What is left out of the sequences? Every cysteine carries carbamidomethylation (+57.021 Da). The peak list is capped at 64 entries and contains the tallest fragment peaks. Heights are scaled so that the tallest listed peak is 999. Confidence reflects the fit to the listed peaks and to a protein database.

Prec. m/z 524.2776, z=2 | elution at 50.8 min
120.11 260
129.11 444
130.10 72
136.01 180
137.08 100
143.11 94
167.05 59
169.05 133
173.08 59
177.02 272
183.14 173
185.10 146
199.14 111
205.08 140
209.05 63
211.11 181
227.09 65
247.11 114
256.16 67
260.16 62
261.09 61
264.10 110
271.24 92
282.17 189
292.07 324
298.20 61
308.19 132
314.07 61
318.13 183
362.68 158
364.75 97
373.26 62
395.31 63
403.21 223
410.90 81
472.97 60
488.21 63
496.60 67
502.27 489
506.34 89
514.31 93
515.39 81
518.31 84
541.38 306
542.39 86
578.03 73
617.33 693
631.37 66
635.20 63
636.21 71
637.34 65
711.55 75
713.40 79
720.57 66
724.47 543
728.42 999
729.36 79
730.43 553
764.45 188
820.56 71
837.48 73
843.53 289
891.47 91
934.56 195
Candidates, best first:
- GFLIDGYPR[Label:13C(6)15N(4)] (prob. 0.99)
PTMs: a heavy SILAC label on R9 | Formula: C43[13C]6H72N8[15N]4O13 | Calculated mass: 1046.5424 Da | Error: -1.7 ppm | Explained intensity: 36% | Backbone bonds with an ion: 6 of 8 | Order not shown by the fragments: G1-F2, G6-Y7
Peak identities: 617.33: y5; 730.43: y6; 502.27: y4; 843.53: y7; 177.02: a2; 120.11: immonium F; 282.17: y2; 318.13: b3; 136.01: immonium Y; 185.10: y1; 205.08: b2; 264.10: y2-H2O; 518.31: a5; 713.40: y6-NH3; 167.05: y1-H2O

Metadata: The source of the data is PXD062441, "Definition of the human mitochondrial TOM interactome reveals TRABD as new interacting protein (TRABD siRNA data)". The sample derives from Homo sapiens. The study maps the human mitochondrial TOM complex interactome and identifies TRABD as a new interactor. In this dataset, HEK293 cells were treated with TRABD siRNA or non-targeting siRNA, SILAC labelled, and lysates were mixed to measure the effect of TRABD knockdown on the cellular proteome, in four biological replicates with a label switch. Digestion protease: trypsin. Tandem mass spectra were obtained on Orbitrap Ascend by means of HCD fragmentation. Fragment masses are of low resolution, good to about 0.5 m/z.